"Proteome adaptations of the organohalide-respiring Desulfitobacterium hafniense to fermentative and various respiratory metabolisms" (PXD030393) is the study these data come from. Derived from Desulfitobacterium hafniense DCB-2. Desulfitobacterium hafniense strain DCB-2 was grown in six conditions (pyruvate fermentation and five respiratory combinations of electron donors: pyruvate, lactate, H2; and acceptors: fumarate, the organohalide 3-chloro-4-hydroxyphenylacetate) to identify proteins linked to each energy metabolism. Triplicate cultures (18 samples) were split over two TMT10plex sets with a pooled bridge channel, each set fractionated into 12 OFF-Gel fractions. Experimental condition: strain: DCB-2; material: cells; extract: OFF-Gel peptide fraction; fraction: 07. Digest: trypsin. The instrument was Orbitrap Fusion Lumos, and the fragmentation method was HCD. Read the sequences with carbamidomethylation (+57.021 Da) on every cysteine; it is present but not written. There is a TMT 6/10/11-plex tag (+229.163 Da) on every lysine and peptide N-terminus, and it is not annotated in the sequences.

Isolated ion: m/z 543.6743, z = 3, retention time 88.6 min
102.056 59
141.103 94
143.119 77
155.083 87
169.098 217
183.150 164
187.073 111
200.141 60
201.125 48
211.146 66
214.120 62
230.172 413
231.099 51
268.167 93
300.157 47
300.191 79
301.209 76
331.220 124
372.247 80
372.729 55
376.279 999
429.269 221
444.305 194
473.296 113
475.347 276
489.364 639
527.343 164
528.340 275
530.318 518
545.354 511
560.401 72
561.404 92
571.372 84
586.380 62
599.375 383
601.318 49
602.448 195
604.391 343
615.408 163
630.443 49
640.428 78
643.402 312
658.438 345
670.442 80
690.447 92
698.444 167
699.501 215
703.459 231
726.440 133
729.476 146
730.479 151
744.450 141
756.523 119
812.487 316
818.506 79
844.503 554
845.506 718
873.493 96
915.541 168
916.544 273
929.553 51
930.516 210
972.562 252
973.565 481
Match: AATGITEGPLLK
Reliability: high, 99%
PTMs: only the fixed ones
Calculated mass: 1627.9915 Da
Intensity explained: 36%
Bond coverage: 11 of 11
Taxon: Desulfitobacterium hafniense
Termini: one end was not made by the enzyme
Order not fixed by the main ion series: none
Fragment ions:
Imm-E: 102.056
cleaved tag: 230.172
int(GPL): 268.167
b1: 301.209
b2: 372.247
y1: 376.279
b3: 473.296
y2: 489.364
b4: 530.318
y3: 602.448
a5: 615.408
b5: 643.402
y4: 699.501
b6-H2O: 726.440
b6: 744.450
y5: 756.523
b7: 873.493
b8: 930.516